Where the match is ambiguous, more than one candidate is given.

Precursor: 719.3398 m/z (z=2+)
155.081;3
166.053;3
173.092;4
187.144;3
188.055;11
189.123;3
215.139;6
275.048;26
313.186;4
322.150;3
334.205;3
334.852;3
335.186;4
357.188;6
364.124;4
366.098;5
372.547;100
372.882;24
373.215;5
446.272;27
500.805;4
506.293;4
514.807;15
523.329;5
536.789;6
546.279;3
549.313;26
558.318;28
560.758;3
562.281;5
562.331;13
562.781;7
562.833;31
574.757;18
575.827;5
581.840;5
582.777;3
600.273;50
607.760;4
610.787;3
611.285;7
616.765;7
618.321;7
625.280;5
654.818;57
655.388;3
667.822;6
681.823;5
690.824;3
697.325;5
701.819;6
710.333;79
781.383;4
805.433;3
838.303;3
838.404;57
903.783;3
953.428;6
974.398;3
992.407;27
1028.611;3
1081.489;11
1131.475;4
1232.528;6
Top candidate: EARQDGYGDRTLG (secure, 99%)
Formula: C58H92N20O23
Precursor error: +0.4 ppm
Bonds covered: 10 of 12
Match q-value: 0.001
Organism: Homo sapiens
Order taken from the database: A2-R3, G8-D9
Fragment annotation: 173.092 [a2], 187.144 [internal TL-CO], 189.123 [y2], 215.139 [internal TL], 357.188 [b3], 446.272 [y4], 574.757 [b10++], 600.273 [b5], 610.787 [y11-NH3++], 616.765 [b11-NH3++], 618.321 [y6], 625.280 [b11++], 654.818 [y12++], 681.823 [b12++], 710.333 [precursor-H2O++], 781.383 [y7], 838.404 [y8], 953.428 [y9], 974.398 [b9-H2O], 992.407 [b9], 1081.489 [y10], 1131.475 [b10-NH3], 1232.528 [b11-NH3]

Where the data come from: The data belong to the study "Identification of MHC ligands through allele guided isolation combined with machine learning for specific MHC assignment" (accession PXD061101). Derived from Homo sapiens. Conditions of this sample: strain: LP-1; material: cell line MHC class I immunopeptides; extract: 35% acetonitrile C18 elution. These peptides were analyzed without prior protease digestion. The mass spectrometer used was Q Exactive, with HCD as the fragmentation method.